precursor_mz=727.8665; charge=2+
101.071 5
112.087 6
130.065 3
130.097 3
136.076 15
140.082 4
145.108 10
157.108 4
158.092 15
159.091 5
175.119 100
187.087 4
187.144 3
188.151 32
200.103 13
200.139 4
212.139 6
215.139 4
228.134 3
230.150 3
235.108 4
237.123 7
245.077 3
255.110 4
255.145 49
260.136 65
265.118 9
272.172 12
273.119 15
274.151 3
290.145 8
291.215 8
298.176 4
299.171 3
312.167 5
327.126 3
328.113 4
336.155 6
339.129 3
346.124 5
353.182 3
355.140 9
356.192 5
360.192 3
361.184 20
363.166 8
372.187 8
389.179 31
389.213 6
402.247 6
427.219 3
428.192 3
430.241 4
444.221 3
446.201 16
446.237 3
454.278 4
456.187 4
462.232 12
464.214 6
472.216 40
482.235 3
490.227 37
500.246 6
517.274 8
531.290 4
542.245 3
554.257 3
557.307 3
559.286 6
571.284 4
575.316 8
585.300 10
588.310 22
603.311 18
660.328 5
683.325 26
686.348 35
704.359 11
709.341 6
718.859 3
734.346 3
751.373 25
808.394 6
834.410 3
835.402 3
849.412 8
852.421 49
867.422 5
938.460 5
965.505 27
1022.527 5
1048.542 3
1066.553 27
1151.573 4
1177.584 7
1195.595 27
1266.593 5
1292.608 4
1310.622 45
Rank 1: [iTRAQ4plex]-DETLTYAQVDR
Probability: 0.99
Modified residues: an iTRAQ 4-plex tag on the N-terminus | Chemical formula: C59[13C]3H99N16[15N]O23 | Theoretical neutral mass: 1453.7171 Da | Precursor error: +0.9 ppm | Share of listed intensity explained: 69% | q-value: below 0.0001 | Protein's organism: Mus musculus
Ions assigned: 175.119 y1 | 290.145 y2 | 389.213 y3 | 517.274 y4 | 588.310 y5 | 751.373 y6 | 852.421 y7 | 965.505 y8 | 1066.553 y9 | 1195.595 y10 | 260.136 b1 | 389.179 b2 | 490.227 b3 | 603.311 b4 | 704.359 b5 | 867.422 b6 | 938.460 b7 | 157.108 y1-18 | 158.092 y1-17 | 273.119 y2-17 | 372.187 y3-17 | 500.246 y4-17 | 571.284 y5-17 | 734.346 y6-17 | 834.410 y7-18 | 835.402 y7-17 | 1048.542 y9-18 | 1177.584 y10-18 | 472.216 b3-18 | 585.300 b4-18 | 686.348 b5-18 | 849.412 b6-18 | 361.184 a2 | 462.232 a3 | 575.316 a4 | 718.859 precursor-18^2+ | 187.144 internal TL-28 | 200.103 internal AQ | 200.139 internal QV-28 | 215.139 internal TL | 228.134 internal QV | 235.108 internal YA | 237.123 internal TY-28 | 265.118 internal TY | 299.171 internal AQV | 336.155 internal TYA | 363.166 internal YAQ | 464.214 internal TYAQ | 101.071 imm. Q | 112.087 imm. R-17 | 136.076 imm. Y | 145.108 cleaved tag

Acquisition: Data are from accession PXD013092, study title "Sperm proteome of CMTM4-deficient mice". The sample was prepared from Mus musculus. Sample details: material: sperm; itraq mix: Cmtm4 knockout and wild type. Peptides were produced with trypsin as the protease. MS/MS acquired on Q Exactive.